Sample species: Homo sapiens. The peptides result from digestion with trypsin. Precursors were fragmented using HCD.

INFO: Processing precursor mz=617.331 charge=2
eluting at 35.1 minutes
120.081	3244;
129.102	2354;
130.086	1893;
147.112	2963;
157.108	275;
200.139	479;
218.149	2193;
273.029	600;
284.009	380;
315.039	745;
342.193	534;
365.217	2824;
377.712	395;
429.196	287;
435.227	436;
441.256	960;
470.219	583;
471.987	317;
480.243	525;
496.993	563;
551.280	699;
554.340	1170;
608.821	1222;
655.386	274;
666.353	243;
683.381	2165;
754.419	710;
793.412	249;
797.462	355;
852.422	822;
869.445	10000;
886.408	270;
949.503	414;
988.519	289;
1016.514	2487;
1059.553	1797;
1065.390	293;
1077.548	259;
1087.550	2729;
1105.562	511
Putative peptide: RNAVLEADFAK
Chance of being right: 0.99
Chemical formula: C54H88N16O17 | Calculated mass: 1232.6513 Da | Matched intensity: 88% | Protein's organism: Homo sapiens | Neutral mass: 1232.647 Da
Fragment matches: b(8)+ = 869.445, immonium F = 120.081, y(1)+ = 147.112, y(3)+ = 365.217, b(10)+ = 1087.550, b(9)+ = 1016.514, y(1)-H2O+ = 129.102, y(2)+ = 218.149, b(6)+ = 683.381, y(1)-NH3+ = 130.086, y(10)-H2O+ = 1059.553, precursor-NH3++ = 608.821, b(5)+ = 554.340, b(4)+ = 441.256, b(8)-NH3+ = 852.422, b(7)+ = 754.419, y(5)+ = 551.280, y(4)+ = 480.243, y(2)-H2O+ = 200.139, b(8)++ = 435.227, b(7)++ = 377.712, a(9)+ = 988.519, int(LEAD) = 429.196, a(6)+ = 655.386, y(10)+ = 1077.548, y(7)+ = 793.412, b(6)-NH3+ = 666.353